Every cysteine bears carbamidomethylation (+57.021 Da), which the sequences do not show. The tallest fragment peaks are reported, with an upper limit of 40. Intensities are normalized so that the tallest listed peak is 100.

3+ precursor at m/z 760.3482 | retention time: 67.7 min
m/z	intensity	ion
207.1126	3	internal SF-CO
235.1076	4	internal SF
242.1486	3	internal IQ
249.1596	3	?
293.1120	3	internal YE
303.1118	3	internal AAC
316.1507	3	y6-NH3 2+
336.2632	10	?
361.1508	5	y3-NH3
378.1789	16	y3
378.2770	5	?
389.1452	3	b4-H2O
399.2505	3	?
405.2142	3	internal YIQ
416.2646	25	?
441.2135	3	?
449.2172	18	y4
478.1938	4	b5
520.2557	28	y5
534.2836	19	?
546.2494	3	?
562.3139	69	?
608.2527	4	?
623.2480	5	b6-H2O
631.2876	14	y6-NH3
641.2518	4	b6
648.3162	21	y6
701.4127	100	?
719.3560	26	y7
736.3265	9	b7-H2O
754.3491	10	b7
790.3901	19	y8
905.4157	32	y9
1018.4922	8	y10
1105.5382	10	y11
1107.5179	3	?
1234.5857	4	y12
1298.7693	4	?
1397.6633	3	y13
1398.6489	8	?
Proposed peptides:
1) GDSFAYIQYESLDAAQAACAK 99%
Modified residues: only the fixed ones
Precursor error: +0.7 ppm
Explained intensity: 50%
Bond coverage: 14 of 20
From protein: Putative RNA-binding protein 15B (RBM15B, Q8NDT2)
Species: Homo sapiens

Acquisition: Sample origin: Homo sapiens. The proteins were cleaved with trypsin. The fragmentation method was HCD.